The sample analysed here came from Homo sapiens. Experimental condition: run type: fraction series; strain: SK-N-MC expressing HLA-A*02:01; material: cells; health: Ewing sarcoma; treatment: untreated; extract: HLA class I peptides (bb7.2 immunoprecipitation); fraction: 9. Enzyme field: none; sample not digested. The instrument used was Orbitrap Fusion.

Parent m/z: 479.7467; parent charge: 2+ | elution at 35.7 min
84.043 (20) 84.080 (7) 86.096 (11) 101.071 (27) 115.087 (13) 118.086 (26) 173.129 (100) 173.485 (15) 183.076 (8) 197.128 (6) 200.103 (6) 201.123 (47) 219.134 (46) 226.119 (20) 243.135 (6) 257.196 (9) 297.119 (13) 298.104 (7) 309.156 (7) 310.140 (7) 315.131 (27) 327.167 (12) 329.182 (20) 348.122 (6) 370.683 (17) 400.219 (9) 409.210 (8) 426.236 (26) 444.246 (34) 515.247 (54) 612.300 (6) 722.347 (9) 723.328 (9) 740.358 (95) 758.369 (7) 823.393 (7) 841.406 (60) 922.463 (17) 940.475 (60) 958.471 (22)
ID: TVQADPQTV
Est. probability: 99%
Other contenders: none found
Molecular formula: C40H67N11O16
Precursor mass error: +2.2 ppm
Cleavages seen: 7 of 8
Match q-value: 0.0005
Precursor neutral mass: 957.479 Da
Stretches of unproven order: T1-V2
Annotated peaks: 84.043 [imm(Q-NH3)]; 101.071 [imm(Q)]; 118.086 [y1]; 173.129 [a2]; 200.103 [int. QA]; 201.123 [b2]; 219.134 [y2]; 226.119 [int. PQ]; 309.156 [int. PQT-H2O]; 315.131 [int. QAD]; 327.167 [int. PQT]; 329.182 [b3]; 400.219 [b4]; 426.236 [y4-H2O]; 444.246 [y4]; 515.247 [b5]; 612.300 [b6]; 722.347 [b7-H2O]; 723.328 [b7-NH3]; 740.358 [b7]; 758.369 [y7]; 823.393 [b8-H2O]; 841.406 [b8]